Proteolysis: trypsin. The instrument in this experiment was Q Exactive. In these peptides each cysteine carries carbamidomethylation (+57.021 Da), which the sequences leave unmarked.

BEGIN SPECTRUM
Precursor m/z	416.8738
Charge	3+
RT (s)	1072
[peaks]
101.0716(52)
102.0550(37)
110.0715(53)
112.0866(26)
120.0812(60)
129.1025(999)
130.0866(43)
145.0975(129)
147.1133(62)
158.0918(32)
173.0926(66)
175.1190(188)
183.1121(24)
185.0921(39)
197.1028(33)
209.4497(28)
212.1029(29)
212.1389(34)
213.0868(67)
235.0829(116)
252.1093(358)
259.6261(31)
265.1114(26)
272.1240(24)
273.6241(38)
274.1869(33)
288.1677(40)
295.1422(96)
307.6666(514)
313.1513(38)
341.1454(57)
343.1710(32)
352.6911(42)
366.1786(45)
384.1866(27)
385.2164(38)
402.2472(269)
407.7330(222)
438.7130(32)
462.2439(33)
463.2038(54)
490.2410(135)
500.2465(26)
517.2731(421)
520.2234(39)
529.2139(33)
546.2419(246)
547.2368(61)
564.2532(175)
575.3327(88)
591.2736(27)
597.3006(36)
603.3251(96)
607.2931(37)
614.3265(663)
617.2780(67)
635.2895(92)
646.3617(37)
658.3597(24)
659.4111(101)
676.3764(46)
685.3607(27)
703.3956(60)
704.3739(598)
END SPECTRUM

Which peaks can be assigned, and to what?
ion	m/z
Q immonium	101.0716
H immonium	110.0715
R-17 immonium	112.0866
TA-28 internal	145.0975
y1-17	158.0918
TA internal	173.0926
y1	175.1190
PD-28 internal	185.0921
PGG internal	212.1029
PD internal	213.0868
b2-17	235.0829
b2	252.1093
b6-18^2+	273.6241
y2	274.1869
y5^2+	307.6666
PGGT internal	313.1513
PDQ internal	341.1454
PGGTA internal	384.1866
y3-17	385.2164
y3	402.2472
b5	463.2038
y4-17	500.2465
y4	517.2731
b6-18	546.2419
b6	564.2532
y5-17	597.3006
a7	607.2931
y5	614.3265
b7-18	617.2780
b7	635.2895
y6	685.3607

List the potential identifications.
1. NHPGGTAPDQVR, probability 0.99

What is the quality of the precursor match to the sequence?
Theory gives m/z 416.8742; the error is then -0.9 ppm.